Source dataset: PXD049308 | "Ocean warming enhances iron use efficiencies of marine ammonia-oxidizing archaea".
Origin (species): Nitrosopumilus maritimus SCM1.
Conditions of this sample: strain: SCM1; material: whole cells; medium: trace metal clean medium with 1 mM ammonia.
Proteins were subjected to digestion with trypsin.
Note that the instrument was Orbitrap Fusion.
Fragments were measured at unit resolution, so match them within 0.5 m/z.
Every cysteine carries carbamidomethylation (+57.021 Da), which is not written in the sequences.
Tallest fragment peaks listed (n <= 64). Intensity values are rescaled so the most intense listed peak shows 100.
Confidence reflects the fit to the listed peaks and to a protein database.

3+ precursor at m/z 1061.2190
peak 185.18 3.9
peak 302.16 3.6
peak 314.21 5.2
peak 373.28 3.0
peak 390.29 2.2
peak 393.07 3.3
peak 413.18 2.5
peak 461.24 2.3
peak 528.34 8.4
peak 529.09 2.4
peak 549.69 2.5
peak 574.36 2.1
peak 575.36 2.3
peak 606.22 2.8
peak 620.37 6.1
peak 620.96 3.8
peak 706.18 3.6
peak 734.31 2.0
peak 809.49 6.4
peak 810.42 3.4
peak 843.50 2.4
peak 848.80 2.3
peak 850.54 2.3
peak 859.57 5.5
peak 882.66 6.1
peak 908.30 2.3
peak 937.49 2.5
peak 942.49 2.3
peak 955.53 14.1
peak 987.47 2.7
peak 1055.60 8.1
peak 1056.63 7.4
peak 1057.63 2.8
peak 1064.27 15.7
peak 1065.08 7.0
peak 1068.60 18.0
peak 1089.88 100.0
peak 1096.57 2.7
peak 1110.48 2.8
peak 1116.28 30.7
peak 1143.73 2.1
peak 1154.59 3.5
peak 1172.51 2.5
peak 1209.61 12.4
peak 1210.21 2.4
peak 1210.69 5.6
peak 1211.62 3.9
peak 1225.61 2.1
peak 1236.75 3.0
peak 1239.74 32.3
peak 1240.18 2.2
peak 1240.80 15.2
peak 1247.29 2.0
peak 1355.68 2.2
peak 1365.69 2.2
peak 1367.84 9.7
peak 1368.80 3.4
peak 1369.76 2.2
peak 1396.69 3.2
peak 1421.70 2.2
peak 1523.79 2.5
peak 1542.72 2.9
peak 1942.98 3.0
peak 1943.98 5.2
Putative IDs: {"MGLVPFHQWLPDTYEGAPSPVTALLAAATK": 0.90}
Calculated monoisotopic mass: 3180.6318 Da | Precursor error: +1.1 ppm | Explained intensity: 30% | From protein: Proton-translocating NADH-quinone oxidoreductase, chain N (Nmar_0286, A9A3Z8) | Measured neutral mass: 3180.635 Da | Order not fixed by the main ion series: M1-W9, P11-D12, T13-Y14, G16-A17, P18-S19, P20-V21, T22-L24, A27-K30
Explained peaks:
ion	m/z
y4+	390.29
y5+	461.24
y11++	528.34
y6+	574.36
y13++	620.37
b14++	843.50
y9+	859.57
b19++	1064.27
a9+	1068.60
b9+	1096.57
b10+	1209.61
y13+	1239.74
y15+	1367.84
y15+ isotope	1368.80
b26++	1396.69
b12+	1421.70
b17+	1942.98